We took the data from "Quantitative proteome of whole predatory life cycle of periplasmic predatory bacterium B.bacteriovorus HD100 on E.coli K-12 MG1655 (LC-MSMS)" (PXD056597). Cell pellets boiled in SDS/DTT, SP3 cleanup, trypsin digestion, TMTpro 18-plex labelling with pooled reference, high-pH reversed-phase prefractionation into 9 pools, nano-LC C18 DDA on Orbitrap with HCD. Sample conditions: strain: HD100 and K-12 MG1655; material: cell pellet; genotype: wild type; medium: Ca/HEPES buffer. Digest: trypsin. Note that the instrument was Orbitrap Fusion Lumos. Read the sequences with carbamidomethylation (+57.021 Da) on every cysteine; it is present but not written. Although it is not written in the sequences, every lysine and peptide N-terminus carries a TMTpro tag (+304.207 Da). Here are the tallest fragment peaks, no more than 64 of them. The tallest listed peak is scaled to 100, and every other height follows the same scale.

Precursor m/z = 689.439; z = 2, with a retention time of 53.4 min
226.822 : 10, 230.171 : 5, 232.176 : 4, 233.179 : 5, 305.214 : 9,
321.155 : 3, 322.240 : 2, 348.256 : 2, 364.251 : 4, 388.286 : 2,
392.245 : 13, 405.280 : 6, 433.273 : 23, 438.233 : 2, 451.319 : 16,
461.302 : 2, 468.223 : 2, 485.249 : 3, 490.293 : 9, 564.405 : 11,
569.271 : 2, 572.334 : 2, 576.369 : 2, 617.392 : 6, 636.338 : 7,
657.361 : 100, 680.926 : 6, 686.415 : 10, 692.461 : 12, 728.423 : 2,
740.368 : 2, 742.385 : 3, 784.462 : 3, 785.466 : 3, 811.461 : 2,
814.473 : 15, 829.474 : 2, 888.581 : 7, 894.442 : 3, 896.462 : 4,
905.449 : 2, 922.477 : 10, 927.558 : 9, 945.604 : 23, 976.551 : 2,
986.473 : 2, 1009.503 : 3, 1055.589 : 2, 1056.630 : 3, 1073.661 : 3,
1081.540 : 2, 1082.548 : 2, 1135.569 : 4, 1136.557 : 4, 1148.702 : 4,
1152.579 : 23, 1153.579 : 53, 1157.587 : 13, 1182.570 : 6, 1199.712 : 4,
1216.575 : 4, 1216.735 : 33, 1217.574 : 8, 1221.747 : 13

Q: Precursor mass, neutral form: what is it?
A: A neutral mass of 1376.863 Da follows from (m/z − 1.00728) × 2.

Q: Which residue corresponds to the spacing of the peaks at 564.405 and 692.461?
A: The observed gap, 128.056, agrees with the residue mass of glutamine (Q), 128.059.

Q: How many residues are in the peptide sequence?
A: Residue count: 7.

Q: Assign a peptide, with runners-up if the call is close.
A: QGPVQLK (confidence 0.99)

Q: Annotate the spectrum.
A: 305.214 = tag ion, 405.280 = a1, 433.273 = b1, 451.319 = y1, 490.293 = b2, 564.405 = y2, 680.926 = precursor-NH3^2+, 686.415 = b4, 692.461 = y3, 814.473 = b5, 888.581 = y5, 927.558 = b6, 945.604 = y6

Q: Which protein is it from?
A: Phosphoenolpyruvate carboxylase (ppc, Q6MQ73), residues 654 to 660.